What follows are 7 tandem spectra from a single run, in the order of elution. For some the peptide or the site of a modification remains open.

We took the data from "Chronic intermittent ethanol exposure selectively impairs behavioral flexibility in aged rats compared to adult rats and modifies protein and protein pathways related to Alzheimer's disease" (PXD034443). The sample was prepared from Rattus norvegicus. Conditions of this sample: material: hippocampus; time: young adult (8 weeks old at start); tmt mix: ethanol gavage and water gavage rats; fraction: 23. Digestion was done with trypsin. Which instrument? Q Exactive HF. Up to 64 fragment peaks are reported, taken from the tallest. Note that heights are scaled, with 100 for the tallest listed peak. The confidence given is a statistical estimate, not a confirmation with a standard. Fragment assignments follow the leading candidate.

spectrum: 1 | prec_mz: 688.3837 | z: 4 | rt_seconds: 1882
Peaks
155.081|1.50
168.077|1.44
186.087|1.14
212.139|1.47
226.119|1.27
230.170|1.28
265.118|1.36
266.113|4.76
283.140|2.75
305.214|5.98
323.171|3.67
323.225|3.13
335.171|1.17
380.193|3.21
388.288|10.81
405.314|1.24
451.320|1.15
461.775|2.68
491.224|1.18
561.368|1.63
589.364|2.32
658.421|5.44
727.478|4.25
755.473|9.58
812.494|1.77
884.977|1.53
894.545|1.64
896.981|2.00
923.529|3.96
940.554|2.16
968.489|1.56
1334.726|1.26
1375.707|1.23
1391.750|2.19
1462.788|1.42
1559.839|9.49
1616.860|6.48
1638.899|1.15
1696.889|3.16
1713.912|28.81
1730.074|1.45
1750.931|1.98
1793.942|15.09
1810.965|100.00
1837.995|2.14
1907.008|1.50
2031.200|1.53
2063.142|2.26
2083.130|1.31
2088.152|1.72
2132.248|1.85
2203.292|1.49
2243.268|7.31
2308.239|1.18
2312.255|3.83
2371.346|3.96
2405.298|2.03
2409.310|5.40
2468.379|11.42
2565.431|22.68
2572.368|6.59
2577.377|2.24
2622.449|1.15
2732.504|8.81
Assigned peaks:
968.489  y10
1334.726  y13 +PIR
1391.750  y14 +G
1462.788  y15 +A
1559.839  y16 +P
1616.860  y17 +G
1713.912  y18 +P
1810.965  y19 +P
2243.268  y20 +K(+304.21)
2371.346  y21 +Q
2468.379  y22 +P
2565.431  y23 +P
2622.449  y24 +G
186.087  b2 +QG
283.140  b3 +P
380.193  b4 +P
940.554  b6 +QK(+304.21)
1696.889  y18-NH3
1793.942  y19-NH3
896.981  y19-H2O^2+
168.077  b2-H2O
266.113  b3-NH3
491.224  b5-NH3
923.529  b6-NH3
461.775  b6-H2O^2+
2308.239  b21-NH3
2405.298  b22-NH3
155.081  int GP
226.119  int PQ
323.171  int PPQ
561.368  int QK(+304.21)
658.421  int PQK(+304.21)
755.473  int PPQK(+304.21)
305.214  cleaved tag
Leading candidate: QGPPQK(+304.21)PPGPAGPIRQASQAGPGPR, 99%
Calculated monoisotopic mass: 2749.5061 Da | Explained intensity: 77% | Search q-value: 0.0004 | Protein match: Synapsin-1 (Syn1, P09951)

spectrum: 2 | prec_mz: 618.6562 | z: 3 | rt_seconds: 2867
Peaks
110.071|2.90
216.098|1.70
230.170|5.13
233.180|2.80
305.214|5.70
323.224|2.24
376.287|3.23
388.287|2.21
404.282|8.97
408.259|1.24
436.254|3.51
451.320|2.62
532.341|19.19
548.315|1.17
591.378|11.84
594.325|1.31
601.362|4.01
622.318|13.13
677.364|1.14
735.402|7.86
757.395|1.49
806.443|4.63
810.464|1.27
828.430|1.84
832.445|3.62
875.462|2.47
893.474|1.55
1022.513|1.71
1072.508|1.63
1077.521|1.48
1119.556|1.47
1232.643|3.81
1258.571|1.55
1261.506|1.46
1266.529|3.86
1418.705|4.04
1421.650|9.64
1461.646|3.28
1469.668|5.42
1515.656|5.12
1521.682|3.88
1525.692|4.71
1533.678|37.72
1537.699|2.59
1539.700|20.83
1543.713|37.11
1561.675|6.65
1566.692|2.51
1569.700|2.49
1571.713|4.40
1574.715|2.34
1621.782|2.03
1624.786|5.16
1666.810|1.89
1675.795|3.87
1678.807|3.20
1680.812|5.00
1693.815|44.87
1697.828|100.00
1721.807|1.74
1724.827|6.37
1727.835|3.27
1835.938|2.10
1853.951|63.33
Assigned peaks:
451.320  y1 +K(+304.21)
810.464  y5
1119.556  y8 +ASE(+21.98)
1232.643  y9 +L
1418.705  y11 +GE
436.254  b1 +(+304.21)-M
622.318  b3 +GE
735.402  b4 +L
806.443  b5 +A
893.474  b6 +S
875.462  b6-H2O
408.259  a1
594.325  a3
1853.951  precursor
305.214  cleaved tag
Leading candidate: (+304.21)-MGELASESQGSK(+304.21) with a sodium ion in place of a proton (+21.982 Da); the site is not settled, 40%

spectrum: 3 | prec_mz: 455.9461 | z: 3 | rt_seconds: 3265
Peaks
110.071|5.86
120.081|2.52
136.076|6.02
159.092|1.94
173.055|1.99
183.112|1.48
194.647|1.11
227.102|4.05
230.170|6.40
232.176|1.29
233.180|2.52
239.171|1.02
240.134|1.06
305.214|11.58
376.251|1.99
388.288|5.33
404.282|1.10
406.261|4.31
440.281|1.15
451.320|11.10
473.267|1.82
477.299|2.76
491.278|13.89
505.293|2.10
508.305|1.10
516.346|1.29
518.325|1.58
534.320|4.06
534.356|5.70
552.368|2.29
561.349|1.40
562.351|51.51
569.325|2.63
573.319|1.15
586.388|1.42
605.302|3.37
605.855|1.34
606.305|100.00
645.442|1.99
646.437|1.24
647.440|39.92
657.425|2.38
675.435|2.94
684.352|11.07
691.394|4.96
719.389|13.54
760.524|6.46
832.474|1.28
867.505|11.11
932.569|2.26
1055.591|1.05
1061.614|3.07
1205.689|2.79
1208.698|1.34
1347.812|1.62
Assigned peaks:
451.320  y1 +K(+304.21)
534.356  y2 +T(-18.01)
647.440  y3 +L
760.524  y4 +L
932.569  y6 +GD
491.278  b2 +(+304.21)-EG
606.305  b3 +D
719.389  b4 +L
832.474  b5 +L
516.346  y2-H2O
473.267  b2-H2O
406.261  a1
691.394  a4
173.055  int GD
305.214  cleaved tag
Leading candidate: (+304.21)-EGDLLT(-18.01)K(+304.21), 90%
Calculated monoisotopic mass: 1364.8161 Da | Explained intensity: 58% | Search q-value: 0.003

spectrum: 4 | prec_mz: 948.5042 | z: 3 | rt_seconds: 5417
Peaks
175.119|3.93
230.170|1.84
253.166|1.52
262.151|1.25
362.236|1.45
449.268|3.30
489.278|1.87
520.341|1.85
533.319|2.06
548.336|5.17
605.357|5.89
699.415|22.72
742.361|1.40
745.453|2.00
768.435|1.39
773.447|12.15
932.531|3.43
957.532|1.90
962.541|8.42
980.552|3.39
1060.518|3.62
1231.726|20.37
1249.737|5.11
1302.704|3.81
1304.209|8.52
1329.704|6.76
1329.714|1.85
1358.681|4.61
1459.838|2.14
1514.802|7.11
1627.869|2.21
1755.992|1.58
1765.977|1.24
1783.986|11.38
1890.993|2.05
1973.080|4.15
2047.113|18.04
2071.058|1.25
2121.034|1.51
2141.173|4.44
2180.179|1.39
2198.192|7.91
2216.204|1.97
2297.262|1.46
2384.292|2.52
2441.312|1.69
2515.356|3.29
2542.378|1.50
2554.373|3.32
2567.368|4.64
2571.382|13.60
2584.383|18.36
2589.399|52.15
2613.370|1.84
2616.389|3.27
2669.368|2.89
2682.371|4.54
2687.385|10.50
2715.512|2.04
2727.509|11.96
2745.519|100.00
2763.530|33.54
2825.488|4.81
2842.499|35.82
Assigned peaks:
175.119  y1 +R
262.151  y2 +S
489.278  y4 +NL
699.415  y6 +PI
1060.518  y9 +PPS(+79.97)
1329.704  y11 +LR
2071.058  y18
362.236  b1 +(+304.21)-G
449.268  b2 +S
548.336  b3 +V
605.357  b4 +G
773.447  b6 +PA
957.532  b8 +PS
1514.802  b13
1783.986  b15 +LR
2669.368  b23
768.435  y7-H3PO4
962.541  y9-H3PO4
1231.726  y11-H3PO4
1459.838  y13-H3PO4
1973.080  y18-H3PO4
2141.173  y20-H3PO4
2198.192  y21-H3PO4
2297.262  y22-H3PO4
2384.292  y23-H3PO4
1765.977  b15-H2O
980.552  b17-H2O^2+
2047.113  b18-H3PO4
520.341  a3
745.453  a6
1755.992  a15
Leading candidate: (+304.21)-GSVGPAPSLSELDLRPPS(+79.97)PINLSR, 98%
Calculated monoisotopic mass: 2842.4915 Da | Explained intensity: 33% | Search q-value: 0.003 | Protein match: Proline-rich transmembrane protein 3 (Prrt3, D3ZWQ0)

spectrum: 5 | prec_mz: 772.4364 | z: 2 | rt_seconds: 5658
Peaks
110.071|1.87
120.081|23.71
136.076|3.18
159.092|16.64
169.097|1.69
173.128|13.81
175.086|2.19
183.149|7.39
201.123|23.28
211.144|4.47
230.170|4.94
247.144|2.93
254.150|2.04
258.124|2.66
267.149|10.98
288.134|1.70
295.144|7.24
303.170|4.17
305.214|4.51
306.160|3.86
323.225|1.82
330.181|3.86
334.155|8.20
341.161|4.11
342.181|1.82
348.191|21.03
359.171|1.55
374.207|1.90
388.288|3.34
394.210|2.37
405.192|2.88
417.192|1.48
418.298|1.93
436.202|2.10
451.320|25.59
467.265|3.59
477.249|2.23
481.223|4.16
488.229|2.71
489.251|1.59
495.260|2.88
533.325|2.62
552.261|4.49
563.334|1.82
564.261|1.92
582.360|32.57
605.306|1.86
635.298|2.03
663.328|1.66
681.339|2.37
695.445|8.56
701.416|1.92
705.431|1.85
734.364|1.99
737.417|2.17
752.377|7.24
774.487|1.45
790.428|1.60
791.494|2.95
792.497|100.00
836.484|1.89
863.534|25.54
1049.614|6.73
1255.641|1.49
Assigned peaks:
451.320  y1 +K(+304.21)
582.360  y2 +M
695.445  y3 +I
792.497  y4 +P
863.534  y5 +A
1049.614  y6 +W
201.123  b2 +TV
348.191  b3 +F
495.260  b4 +F
681.339  b5 +W
752.377  b6 +A
774.487  y4-H2O
330.181  b3-H2O
477.249  b4-H2O
663.328  b5-H2O
734.364  b6-H2O
173.128  a2
467.265  a4
169.097  int AP
183.149  int PI-CO
211.144  int PI
247.144  int VF
258.124  int WA
267.149  int FF-CO
295.144  int FF
306.160  int FW-CO
334.155  int FW
394.210  int VFF
405.192  int FWA
481.223  int FFW
552.261  int FFWA
120.081  immonium F
159.092  immonium W
305.214  cleaved tag
Leading candidate: TVFFWAPIMK(+304.21), 99%
Calculated monoisotopic mass: 1542.8593 Da | Explained intensity: 85% | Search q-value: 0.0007

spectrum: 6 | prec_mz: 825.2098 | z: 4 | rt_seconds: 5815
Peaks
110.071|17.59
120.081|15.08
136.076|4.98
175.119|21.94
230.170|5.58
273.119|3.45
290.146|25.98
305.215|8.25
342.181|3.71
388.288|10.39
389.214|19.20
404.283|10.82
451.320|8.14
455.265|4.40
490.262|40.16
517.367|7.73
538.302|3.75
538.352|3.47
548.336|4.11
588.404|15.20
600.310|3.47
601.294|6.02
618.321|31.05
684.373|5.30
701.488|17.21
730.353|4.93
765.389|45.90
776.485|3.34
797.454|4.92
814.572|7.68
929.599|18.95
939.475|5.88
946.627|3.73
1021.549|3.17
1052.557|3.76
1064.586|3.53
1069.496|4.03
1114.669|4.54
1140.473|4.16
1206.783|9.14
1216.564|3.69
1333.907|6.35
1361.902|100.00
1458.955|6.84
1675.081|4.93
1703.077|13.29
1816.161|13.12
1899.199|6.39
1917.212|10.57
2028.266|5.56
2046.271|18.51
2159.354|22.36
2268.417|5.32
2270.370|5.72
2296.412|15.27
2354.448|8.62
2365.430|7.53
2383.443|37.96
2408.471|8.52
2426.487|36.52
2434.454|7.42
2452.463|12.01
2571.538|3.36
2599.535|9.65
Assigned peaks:
175.119  y1 +R
290.146  y2 +D
389.214  y3 +V
490.262  y4 +T
618.321  y5 +Q
765.389  y6 +F
1140.473  y9 +HSC(+47.98)
404.283  b1 +(+304.21)-V
517.367  b2 +L
588.404  b3 +A
701.488  b4 +L
814.572  b5 +L
929.599  b6 +D
1361.902  b7 +K(+304.21)
1458.955  b8 +P
1703.077  b10 +PF
1816.161  b11 +L
1917.212  b12 +T
273.119  y2-NH3
600.310  y5-H2O
601.294  y5-NH3
1899.199  b12-H2O
2365.430  b16-NH3
1333.907  a7
1675.081  a10
342.181  int PPF
455.265  int PPFL
548.336  int DK(+304.21)
684.373  int PPFLTQ
110.071  immonium H
120.081  immonium F
305.215  cleaved tag
Leading candidate: (+304.21)-VLALLDK(+304.21)PPFLTQLHSC(+47.98)FQTVDR, 85%
Calculated monoisotopic mass: 3296.8088 Da | Explained intensity: 64% | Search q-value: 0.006 | Protein match: Protein kinase C alpha type (Prkca, P05696)

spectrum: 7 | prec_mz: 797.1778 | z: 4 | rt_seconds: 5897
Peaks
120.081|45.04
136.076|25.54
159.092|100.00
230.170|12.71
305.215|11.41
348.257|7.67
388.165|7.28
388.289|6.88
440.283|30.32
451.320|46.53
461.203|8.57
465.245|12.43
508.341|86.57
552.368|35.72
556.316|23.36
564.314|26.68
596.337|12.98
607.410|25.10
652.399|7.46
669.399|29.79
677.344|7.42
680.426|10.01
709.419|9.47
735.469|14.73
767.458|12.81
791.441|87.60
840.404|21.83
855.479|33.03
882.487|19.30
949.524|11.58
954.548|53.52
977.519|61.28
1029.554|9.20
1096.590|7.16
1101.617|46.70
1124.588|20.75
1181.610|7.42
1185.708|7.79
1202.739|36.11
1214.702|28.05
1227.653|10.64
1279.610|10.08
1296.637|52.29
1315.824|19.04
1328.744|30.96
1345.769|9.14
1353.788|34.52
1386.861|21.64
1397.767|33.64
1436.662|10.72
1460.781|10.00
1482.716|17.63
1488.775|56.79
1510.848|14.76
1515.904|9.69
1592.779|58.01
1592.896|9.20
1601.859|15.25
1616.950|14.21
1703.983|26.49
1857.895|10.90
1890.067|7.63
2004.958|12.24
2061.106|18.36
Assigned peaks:
451.320  y1 +K(+304.21)
552.368  y2 +T
680.426  y3 +Q
767.458  y4 +S
882.487  y5 +D
1029.554  y6 +F
1227.653  y8 +PT
556.316  b2 +(+304.21)-NH
669.399  b3 +I
855.479  b4 +W
954.548  b5 +V
1101.617  b6 +F
1214.702  b7 +I
1328.744  b8 +N
1488.775  b9 +C(+57.02)
1601.859  b10 +L
1460.781  a9
388.165  int INC(+57.02)
461.203  int PTFD
120.081  immonium F
159.092  immonium W
305.215  cleaved tag
Leading candidate: (+304.21)-NHIWVFINC(+57.02)LIENPTFDSQTK(+304.21) as its M+1 isotope, 98%
Calculated monoisotopic mass: 3183.6672 Da | Explained intensity: 41% | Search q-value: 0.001